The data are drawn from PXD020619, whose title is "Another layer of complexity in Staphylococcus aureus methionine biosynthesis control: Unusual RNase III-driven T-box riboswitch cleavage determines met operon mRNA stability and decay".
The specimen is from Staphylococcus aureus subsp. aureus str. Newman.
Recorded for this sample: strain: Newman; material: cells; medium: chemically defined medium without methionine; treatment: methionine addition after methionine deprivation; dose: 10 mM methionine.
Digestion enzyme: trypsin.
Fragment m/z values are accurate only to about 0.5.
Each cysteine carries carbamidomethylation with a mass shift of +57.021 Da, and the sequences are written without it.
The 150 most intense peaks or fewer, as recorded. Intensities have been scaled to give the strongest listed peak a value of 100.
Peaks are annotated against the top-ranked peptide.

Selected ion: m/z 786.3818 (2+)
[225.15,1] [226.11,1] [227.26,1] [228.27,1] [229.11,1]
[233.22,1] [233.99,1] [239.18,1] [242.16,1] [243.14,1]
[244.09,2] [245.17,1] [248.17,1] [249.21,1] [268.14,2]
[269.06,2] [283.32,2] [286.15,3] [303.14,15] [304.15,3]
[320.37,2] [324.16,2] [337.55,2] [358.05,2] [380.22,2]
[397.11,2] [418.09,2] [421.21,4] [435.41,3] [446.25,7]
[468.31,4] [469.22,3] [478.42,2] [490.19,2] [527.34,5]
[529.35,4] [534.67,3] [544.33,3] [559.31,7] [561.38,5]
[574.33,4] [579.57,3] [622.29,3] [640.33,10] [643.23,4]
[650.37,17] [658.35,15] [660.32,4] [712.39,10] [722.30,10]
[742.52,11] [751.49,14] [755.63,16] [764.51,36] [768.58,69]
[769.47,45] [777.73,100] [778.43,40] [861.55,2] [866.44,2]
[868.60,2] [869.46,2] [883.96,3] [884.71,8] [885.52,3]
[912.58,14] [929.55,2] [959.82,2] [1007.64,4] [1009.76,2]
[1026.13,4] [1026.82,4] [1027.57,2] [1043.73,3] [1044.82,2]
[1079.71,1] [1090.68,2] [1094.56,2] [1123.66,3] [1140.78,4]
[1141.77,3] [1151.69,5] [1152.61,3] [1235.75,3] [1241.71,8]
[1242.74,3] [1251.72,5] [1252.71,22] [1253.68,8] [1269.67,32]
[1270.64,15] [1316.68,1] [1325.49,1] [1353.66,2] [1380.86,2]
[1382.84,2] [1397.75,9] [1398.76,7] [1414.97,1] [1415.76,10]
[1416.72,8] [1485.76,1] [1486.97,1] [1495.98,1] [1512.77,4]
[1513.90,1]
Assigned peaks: 660.32 (y5+) | 1007.64 (y8+ +FTV) | 1151.69 (y10+ +GS) | 1252.71 (y11+ +T) | 1415.76 (y12+ +Y) | 320.37 (b2+ +RY) | 421.21 (b3+ +T) | 478.42 (b4+ +G) | 712.39 (b6+ +SF) | 912.58 (b8+ +TV) | 1140.78 (b10+ +NN) | 1269.67 (b11+ +E) | 1397.75 (b12+ +Q) | 286.15 (y2-NH3+) | 529.35 (y4-NH3+) | 742.52 (y6-NH3+) | 1235.75 (y11-NH3+) | 1123.66 (b10-NH3+) | 1251.72 (b11-H2O+) | 1241.71 (a11+) | 303.14 (y2+ or b2-NH3+) | 777.73 (p-H2O++) | 1141.77 (b10+ 13C) | 1152.61 (y10+ 13C) | 1253.68 (y11+ 13C) | 1270.64 (b11+ 13C) | 1416.72 (y12+ 13C)
What it could be:
#1 RYTGSFTVNNEQR | almost certain, 99%
Mods: none
Chemical formula: C66H102N22O23
Theoretical neutral mass: 1570.7488 Da
Precursor mass error: +0.1 ppm
Matched intensity: 42%
Bonds covered: 10 of 12
Protein: Glutamate synthase, large subunit (gltB, A0A0H3KEH4)
Residues: 1225-1237
Precursor neutral mass: 1570.749 Da
Order not shown by the fragments: T7-V8